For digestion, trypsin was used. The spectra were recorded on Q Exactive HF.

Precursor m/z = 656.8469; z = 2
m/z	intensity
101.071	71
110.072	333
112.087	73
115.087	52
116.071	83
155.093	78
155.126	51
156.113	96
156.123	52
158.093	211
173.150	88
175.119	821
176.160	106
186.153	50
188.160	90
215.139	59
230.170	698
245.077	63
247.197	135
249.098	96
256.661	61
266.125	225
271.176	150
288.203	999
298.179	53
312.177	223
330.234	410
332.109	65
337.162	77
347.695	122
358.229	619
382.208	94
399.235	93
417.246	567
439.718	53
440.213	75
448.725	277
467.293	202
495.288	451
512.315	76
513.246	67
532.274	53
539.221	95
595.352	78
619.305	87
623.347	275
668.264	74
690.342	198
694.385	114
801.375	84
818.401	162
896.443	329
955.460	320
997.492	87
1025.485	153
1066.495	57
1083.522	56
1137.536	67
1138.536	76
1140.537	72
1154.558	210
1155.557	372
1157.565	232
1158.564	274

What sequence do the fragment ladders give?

The precursor appears at m/z 656.8469 with charge 2+; its neutral mass is 1311.679 Da.

With water plus a proton (19.018) as the starting point, the y ladder from the C-terminus reads:
y1 175.119: +156.101 = R
y2 288.203: +113.084 = L/I
y3 417.246: +129.043 = E
y4 532.274: +115.028 = D
y5 619.305: +87.031 = S
y6 690.342: +71.037 = A
y7 818.401: +128.059 = Q
y8 955.460: +137.059 = H
The whole peptide (MH+) lies 357.23 above the last y ion, matching Q with the terminal +229.16

From a start of one proton (1.007), the b ions read from the N-terminal end:
b1 358.229: +357.222 = Q with the terminal +229.16
b2 495.288: +137.059 = H
b3 623.347: +128.059 = Q
b4 694.385: +71.038 = A
b6 896.443: +202.058 = possibly A + M, or D + S
b7 1025.485: +129.042 = E
The last b ion falls 269.19 short of MH+ minus water, which corresponds to possibly L/I + R

The matching peptide is (+229.16)-QHQASDEIR; 1311.673 Da is its calculated mass. The steps do not tell L from I, so the letters chosen there are not shown by the ladders.

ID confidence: near certain
Assignments: 101.071 is immonium Q | 110.072 is immonium H | 112.087 is immonium R-NH3 | 158.093 is y1-NH3+ | 175.119 is y1+ | 230.170 is cleaved tag | 245.077 is int. DE | 266.125 is int. HQ | 271.176 is y2-NH3+ | 288.203 is y2+ | 330.234 is a1+ | 332.109 is int. SDE | 337.162 is y6-NH3++ | 347.695 is b4++ | 358.229 is b1+ | 382.208 is b5-H2O++ | 399.235 is y3-H2O+ | 417.246 is y3+ | 439.718 is b6-H2O++ | 440.213 is b6-NH3++ | 448.725 is b6++ | 467.293 is a2+ | 495.288 is b2+ | 513.246 is b7++ | 532.274 is y4+ | 595.352 is a3+ | 619.305 is y5+ | 623.347 is b3+ | 690.342 is y6+ | 694.385 is b4+ | 801.375 is y7-NH3+ | 818.401 is y7+ | 896.443 is b6+ | 955.460 is y8+ | 997.492 is a7+ | 1025.485 is b7+